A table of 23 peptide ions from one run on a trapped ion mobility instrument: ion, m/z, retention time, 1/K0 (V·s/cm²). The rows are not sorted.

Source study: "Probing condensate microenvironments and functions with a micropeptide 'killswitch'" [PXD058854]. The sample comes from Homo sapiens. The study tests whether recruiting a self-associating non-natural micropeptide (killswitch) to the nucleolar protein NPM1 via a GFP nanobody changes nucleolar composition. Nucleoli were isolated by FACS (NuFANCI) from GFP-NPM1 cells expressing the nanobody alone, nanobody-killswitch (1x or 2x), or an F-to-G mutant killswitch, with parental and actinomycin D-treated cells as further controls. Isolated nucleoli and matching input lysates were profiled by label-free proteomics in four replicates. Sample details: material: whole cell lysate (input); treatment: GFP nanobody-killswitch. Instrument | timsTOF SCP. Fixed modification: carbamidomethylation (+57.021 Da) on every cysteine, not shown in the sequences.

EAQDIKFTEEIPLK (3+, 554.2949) RT 37.8 min; 1/K0 = 0.860
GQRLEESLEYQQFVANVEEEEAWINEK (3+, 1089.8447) RT 53.8 min; 1/K0 = 1.080
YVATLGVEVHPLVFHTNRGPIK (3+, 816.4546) RT 38.6 min; 1/K0 = 1.046
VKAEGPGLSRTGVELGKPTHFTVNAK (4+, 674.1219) RT 27.3 min; 1/K0 = 0.981
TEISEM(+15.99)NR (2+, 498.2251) RT 15.2 min; 1/K0 = 0.821
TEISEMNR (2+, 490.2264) RT 15.1 min; 1/K0 = 0.821
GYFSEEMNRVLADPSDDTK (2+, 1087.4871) RT 39.7 min; 1/K0 = 1.247
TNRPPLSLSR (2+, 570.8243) RT 20.5 min; 1/K0 = 0.898
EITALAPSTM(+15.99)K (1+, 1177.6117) RT 23.2 min; 1/K0 = 1.428
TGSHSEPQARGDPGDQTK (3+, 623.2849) RT 10.7 min; 1/K0 = 0.836
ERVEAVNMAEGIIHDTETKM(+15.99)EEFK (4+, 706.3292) RT 52.3 min; 1/K0 = 0.939
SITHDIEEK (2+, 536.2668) RT 14.2 min; 1/K0 = 0.889
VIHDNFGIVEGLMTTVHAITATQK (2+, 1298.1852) RT 60.5 min; 1/K0 = 1.412
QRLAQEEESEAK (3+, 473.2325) RT 11.4 min; 1/K0 = 0.799
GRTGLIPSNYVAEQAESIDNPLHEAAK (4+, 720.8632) RT 41.4 min; 1/K0 = 0.958
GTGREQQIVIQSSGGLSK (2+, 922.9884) RT 23.2 min; 1/K0 = 1.102
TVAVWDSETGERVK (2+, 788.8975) RT 25.1 min; 1/K0 = 1.081
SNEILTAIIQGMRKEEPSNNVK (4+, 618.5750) RT 48.6 min; 1/K0 = 0.886
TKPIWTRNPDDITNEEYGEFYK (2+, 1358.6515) RT 36.6 min; 1/K0 = 1.352
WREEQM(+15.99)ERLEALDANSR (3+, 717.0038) RT 30.9 min; 1/K0 = 0.909
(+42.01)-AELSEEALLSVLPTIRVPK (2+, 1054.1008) RT 62.9 min; 1/K0 = 1.306
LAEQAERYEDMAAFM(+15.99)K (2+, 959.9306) RT 30.7 min; 1/K0 = 1.173
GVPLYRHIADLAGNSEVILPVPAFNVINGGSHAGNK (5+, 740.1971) RT 54.4 min; 1/K0 = 1.036